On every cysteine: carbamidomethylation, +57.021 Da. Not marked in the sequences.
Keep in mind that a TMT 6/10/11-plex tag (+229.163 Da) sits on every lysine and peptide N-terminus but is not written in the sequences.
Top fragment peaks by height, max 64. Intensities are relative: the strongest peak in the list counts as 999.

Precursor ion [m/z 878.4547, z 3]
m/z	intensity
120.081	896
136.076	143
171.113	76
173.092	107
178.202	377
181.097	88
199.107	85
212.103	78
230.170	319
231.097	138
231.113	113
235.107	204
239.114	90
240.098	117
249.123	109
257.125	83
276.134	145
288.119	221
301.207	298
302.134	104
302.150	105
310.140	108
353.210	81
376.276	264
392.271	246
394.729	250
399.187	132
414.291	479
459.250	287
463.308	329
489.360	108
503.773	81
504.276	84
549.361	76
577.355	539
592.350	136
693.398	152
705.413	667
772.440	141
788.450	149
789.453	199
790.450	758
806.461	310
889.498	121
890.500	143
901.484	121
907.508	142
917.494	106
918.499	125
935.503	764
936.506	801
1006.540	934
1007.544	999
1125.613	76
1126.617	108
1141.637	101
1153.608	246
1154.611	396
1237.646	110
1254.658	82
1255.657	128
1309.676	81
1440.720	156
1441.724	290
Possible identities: no peptide assigned

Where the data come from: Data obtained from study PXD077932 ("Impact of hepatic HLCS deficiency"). Taxon: Mus musculus. Study of how liver-specific loss of the biotin ligase Hlcs, which removes all biotin-dependent carboxylation, changes the liver proteome. Livers of 24 h fasted Hlcs floxed mice injected with eGFP (control) or iCre virus were pooled in one TMT 10-plex set and fractionated into 24 fractions. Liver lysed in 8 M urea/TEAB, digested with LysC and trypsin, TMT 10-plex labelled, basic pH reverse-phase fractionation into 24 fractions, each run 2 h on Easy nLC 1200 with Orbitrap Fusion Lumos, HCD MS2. Recorded for this sample: run type: fraction series; material: liver; genotype: Hlcs floxed; time: 24 h fasted; tmt mix: eGFP-injected control and iCre-injected Hlcs liver knockout; fraction: 14. Digestion was done with trypsin. Mass spectrometer: Orbitrap Fusion Lumos. Fragmentation method: HCD.